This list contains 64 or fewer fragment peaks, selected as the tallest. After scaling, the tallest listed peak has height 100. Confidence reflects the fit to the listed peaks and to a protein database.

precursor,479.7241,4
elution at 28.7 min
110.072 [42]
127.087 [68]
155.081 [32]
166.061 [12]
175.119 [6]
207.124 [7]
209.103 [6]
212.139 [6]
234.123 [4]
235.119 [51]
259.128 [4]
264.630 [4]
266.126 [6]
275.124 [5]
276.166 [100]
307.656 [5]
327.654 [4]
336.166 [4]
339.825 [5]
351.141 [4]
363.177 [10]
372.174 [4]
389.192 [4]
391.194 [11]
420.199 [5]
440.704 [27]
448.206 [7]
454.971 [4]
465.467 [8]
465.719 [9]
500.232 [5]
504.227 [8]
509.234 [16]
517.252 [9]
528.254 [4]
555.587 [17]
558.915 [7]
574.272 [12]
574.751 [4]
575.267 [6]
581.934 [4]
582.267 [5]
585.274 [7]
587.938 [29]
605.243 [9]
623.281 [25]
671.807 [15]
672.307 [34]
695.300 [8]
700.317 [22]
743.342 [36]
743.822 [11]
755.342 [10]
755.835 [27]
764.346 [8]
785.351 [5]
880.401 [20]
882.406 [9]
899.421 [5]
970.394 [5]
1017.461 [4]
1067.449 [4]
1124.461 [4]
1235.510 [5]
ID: GPPHQGPPMHHASGHDTR
ID confidence: 0.99
Lower-ranked matches: none found
Mods: none | Molecular formula: C80H118N30O24S | Theoretical neutral mass: 1914.8656 Da | Share of listed intensity explained: 86% | Species: Homo sapiens | Neutral mass: 1914.867 Da | Residues whose order the peaks leave open: none
Ion assignments: 110.072 -> imm H | 127.087 -> a2 | 155.081 -> b2 | 175.119 -> y1 | 207.124 -> internal PH-CO | 209.103 -> internal HA | 234.123 -> b3-H2O | 235.119 -> internal PH | 259.128 -> b5(2+) | 264.630 -> y4(2+) | 266.126 -> internal HQ | 275.124 -> internal HH | 276.166 -> y2 | 327.654 -> b7-NH3(2+) | 336.166 -> b7(2+) | 339.825 -> y9(3+) | 363.177 -> internal PHQ | 372.174 -> y7(2+) | 389.192 -> b4 | 391.194 -> y3 | 420.199 -> internal PHQG | 440.704 -> y8(2+) | 448.206 -> y12(3+) | 465.467 -> y17(4+) | 465.719 -> y17(4+) M+1 | 509.234 -> y9(2+) | 517.252 -> b5 | 528.254 -> y4 | 555.587 -> y15(3+) | 574.272 -> b6 | 574.751 -> y10(2+) | 585.274 -> y5 | 587.938 -> y16(3+) | 623.281 -> y11(2+) | 671.807 -> y12(2+) | 672.307 -> y6 | 700.317 -> y13(2+) | 743.342 -> y7 | 755.342 -> y14-H2O(2+) | 755.835 -> y14-NH3(2+) | 764.346 -> y14(2+) | 880.401 -> y8 | 899.421 -> b9 | 1017.461 -> y9

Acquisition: This sample is of Homo sapiens origin. Note that fragmentation was by HCD.